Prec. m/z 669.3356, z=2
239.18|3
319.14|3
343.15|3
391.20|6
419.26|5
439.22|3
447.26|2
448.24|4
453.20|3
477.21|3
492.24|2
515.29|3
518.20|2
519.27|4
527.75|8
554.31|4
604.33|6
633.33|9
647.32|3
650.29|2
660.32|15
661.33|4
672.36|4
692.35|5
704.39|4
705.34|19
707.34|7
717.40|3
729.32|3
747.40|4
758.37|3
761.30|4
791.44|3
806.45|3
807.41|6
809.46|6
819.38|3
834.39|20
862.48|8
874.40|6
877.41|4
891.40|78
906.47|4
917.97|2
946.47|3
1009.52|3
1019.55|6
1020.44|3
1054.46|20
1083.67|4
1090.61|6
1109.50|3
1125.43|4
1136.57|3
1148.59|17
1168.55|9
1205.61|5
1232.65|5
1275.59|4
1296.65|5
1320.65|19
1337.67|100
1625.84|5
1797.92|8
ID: LGLYGEGEAC(cam)LR (confidence 0.99)
Modified residues: carbamidomethylation on C10
Precursor error: +9.0 ppm
Intensity explained: 53%
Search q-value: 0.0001
Stretches of unproven order: L1-L3, G7-E8, C10-R12
Explained peaks:
239.18|3 ?
319.14|3 ?
343.15|3 ?
391.20|6 int(GLYG)
419.26|5 ?
439.22|3 ?
447.26|2 b4
448.24|4 y3
453.20|3 ?
477.21|3 ?
492.24|2 ?
515.29|3 ?
518.20|2 ?
519.27|4 y4
527.75|8 ?
554.31|4 ?
604.33|6 ?
633.33|9 b6
647.32|3 ?
650.29|2 ?
660.32|15 parent-H2O++
661.33|4 ?
672.36|4 ?
692.35|5 ?
704.39|4 ?
705.34|19 y6
707.34|7 ?
717.40|3 ?
729.32|3 ?
747.40|4 ?
758.37|3 ?
761.30|4 ?
791.44|3 ?
806.45|3 ?
807.41|6 ?
809.46|6 ?
819.38|3 b8
834.39|20 y7
862.48|8 ?
874.40|6 ?
877.41|4 ?
891.40|78 y8
906.47|4 ?
917.97|2 ?
946.47|3 ?
1009.52|3 ?
1019.55|6 ?
1020.44|3 ?
1054.46|20 y9
1083.67|4 ?
1090.61|6 ?
1109.50|3 ?
1125.43|4 ?
1136.57|3 ?
1148.59|17 ?
1168.55|9 ?
1205.61|5 ?
1232.65|5 ?
1275.59|4 ?
1296.65|5 ?
1320.65|19 ?
1337.67|100 parent
1625.84|5 ?
1797.92|8 ?

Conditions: Source organism: Phytophthora nicotianae. Sample conditions: material: zoospore flagella membrane fraction; time: zoospore stage; medium: V8 liquid medium, then 2% water agar for 7 days, zoospores released in water; extract: membrane-enriched (Mem-PER), SDS-PAGE gel band in-gel tryptic digest. Digested with trypsin. Measured on timsTOF Pro.